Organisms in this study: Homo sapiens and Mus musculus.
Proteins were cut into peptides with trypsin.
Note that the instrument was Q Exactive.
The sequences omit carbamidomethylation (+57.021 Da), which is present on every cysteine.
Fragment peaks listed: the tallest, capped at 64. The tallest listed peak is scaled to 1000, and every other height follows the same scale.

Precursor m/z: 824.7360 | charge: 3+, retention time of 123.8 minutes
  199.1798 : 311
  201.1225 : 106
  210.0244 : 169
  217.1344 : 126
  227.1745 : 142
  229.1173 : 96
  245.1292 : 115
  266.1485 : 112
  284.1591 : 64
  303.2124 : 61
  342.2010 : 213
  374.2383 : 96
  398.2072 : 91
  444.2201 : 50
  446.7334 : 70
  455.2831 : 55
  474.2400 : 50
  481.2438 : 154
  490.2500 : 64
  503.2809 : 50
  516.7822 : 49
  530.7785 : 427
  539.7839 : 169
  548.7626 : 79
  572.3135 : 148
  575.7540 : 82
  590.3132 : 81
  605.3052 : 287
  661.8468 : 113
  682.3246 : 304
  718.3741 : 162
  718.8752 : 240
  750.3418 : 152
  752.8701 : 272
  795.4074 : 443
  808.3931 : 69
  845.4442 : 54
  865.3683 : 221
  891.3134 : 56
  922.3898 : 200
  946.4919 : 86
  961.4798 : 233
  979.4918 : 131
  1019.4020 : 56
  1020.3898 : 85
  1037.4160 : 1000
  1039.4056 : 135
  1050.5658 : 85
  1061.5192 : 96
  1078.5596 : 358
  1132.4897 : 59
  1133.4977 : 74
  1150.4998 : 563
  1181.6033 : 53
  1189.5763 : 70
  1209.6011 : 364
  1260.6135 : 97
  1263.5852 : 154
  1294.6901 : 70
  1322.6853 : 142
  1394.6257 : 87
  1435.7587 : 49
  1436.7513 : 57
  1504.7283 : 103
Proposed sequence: GRPNAADLPSVMLLN[+0.9840]GDCSENLK
Reliability: 99%
Other candidates: none close
Mods: deamidation on N15; Calculated mass: 2471.1785 Da; Precursor error: +3.1 ppm; Explained intensity: 79%; Bond coverage: 14 of 22; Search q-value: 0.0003; Protein match: Clustered mitochondria protein homolog (Cluh, A0A0R4J140); Residues: 28-50; Taxon: Mus musculus; Measured neutral mass: 2471.186 Da; Order taken from the database: G1-D7, N21-K23
Peak labels:
  1037.4160 y9
  1150.4998 y10
  795.4074 b8
  530.7785 b11-H2O²⁺
  1209.6011 b12
  1078.5596 b11
  199.1798 int(LL-CO)
  682.3246 b7
  605.3052 b12²⁺
  961.4798 b10-H2O
  865.3683 y7
  342.2010 int(LLN[+0.9840])
  922.3898 y8
  539.7839 b11²⁺
  481.2438 b10-H2O²⁺
  1263.5852 y11
  750.3418 y6
  1322.6853 b13
  227.1745 int(LL)
  979.4918 b10
  217.1344 int(ML-CO)
  245.1292 int(ML)
  661.8468 b13²⁺
  266.1485 int(PSV-H2O)
  201.1225 int(DL-CO)
  229.1173 int(DL)
  374.2383 y3
  398.2072 b8²⁺
  1394.6257 y12
  1020.3898 y9-NH3
  1050.5658 a11
  575.7540 y10²⁺
  590.3132 y5
  1133.4977 y10-H2O M+1
  446.7334 b9²⁺
  1294.6901 a13
  284.1591 int(PSV)
  490.2500 b10²⁺
  1132.4897 y10-H2O
  1436.7513 b14 M+1
  1019.4020 y9-H2O
  1181.6033 a12
  503.2809 y4
  1435.7587 b14